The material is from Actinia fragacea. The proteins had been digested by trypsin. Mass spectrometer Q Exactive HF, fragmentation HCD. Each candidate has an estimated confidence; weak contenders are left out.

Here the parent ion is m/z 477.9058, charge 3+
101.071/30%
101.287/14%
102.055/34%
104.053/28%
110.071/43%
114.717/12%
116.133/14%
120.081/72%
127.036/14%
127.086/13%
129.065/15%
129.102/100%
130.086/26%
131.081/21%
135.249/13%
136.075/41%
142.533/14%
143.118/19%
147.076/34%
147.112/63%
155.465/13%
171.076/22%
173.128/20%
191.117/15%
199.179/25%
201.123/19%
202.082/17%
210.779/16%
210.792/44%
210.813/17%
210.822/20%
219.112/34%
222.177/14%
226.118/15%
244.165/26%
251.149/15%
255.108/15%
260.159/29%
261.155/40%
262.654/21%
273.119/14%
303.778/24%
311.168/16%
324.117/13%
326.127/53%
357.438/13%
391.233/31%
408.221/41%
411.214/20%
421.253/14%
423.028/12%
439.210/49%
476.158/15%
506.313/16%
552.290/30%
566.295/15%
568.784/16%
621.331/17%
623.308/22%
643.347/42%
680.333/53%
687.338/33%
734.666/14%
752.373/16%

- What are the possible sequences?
  #1 MGHILEAGGSAFNK, 99%

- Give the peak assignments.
  y1 147.11
y2 261.16
y2++ 131.08
y3 408.22
y5 566.30
y6 623.31
y7 680.33
b3 326.13
b4 439.21
b5 552.29
b7 752.37
y1-H2O 129.10
y1-NH3 130.09
a4 411.21
int. GGS 202.08
int. AGGS 273.12
int. GHIL 421.25
E immonium 102.06
M immonium 104.05
H immonium 110.07
F immonium 120.08

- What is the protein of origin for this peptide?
  2-iminobutanoate/2-iminopropanoate deaminase-like isoform X2 (LOC116288938, A0A6P8HGF7, Actinia tenebrosa), residues 70 to 83.

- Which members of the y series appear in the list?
  y1, y2, y3, y5, y6 and y7.